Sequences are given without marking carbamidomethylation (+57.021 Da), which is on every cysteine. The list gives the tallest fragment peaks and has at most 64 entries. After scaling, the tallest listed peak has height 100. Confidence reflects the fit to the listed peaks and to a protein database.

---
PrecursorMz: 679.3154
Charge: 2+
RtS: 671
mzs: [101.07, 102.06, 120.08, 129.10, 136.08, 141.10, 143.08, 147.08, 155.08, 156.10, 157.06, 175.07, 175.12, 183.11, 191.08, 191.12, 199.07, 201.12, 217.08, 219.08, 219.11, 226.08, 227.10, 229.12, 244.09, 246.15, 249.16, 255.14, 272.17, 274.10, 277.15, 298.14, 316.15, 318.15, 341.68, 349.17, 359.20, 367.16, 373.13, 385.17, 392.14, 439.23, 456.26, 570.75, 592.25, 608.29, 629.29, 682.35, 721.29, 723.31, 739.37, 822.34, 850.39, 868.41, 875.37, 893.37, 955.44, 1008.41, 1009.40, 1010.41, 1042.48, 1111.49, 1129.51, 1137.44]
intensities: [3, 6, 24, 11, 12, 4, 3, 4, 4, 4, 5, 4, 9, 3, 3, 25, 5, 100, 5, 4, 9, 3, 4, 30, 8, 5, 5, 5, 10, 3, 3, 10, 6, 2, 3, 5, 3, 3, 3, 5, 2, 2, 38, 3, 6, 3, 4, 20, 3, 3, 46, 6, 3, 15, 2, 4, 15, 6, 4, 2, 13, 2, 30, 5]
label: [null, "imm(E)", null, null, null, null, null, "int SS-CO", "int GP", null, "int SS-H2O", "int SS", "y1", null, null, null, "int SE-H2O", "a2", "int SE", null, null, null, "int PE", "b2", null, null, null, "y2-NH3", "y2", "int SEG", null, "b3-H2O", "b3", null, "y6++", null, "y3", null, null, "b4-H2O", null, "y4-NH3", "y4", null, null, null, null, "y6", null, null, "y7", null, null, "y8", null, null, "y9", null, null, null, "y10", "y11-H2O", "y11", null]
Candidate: DISSSEGPEPSPR, probability 0.99
Chemical formula: C55H88N16O24
Monoisotopic mass: 1356.6157 Da
Matched intensity: 67%
Protein: Serine/threonine-protein kinase BRSK1 (BRSK1, Q8TDC3)
Neutral mass: 1356.616 Da
Order taken from the database: D1-I2, P8-E9

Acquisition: The sample was prepared from Homo sapiens. Tandem mass spectra were obtained by HCD.